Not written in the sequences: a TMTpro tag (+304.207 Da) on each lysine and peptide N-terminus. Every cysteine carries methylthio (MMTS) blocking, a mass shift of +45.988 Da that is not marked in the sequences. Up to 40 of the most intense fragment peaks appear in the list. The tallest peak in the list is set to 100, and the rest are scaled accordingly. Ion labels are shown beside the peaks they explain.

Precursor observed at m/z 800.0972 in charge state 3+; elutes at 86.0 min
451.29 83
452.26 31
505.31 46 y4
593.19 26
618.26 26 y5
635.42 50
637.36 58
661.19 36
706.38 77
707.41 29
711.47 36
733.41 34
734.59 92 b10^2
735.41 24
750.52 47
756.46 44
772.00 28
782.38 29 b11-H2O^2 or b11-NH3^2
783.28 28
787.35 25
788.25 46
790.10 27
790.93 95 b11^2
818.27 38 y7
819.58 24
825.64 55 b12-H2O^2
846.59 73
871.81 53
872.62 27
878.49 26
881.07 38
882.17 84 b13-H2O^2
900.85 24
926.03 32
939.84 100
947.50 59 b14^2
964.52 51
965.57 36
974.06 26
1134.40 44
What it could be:
1) TESLIQQYEAISLLNSER: probable
Elemental formula: C98[13C]7H173N25[15N]2O36
Calculated mass: 2397.2712 Da
Precursor error: -0.6 ppm
Matched intensity: 29%
Protein: Microtubule-actin cross-linking factor 1, isoforms 6/7 (MACF1, O94854)
Neutral mass: 2397.270 Da
Stretches of unproven order: T1-A10, S12-L13, N15-R18

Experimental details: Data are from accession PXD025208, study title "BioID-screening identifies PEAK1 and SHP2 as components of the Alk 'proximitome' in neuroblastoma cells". This one is from Homo sapiens. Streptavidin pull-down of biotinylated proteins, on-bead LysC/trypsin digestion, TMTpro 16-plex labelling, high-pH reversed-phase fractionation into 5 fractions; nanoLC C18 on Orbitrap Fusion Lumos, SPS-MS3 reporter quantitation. Sample conditions: strain: neuroblastoma cell line expressing inducible ALK-BirA*; material: cells; extract: streptavidin pull-down of biotinylated proteins. The proteins were cleaved with trypsin. The peptide ions were fragmented by CID; the mass spectrometer was Orbitrap Fusion Lumos. Fragment tolerance: 0.5 m/z.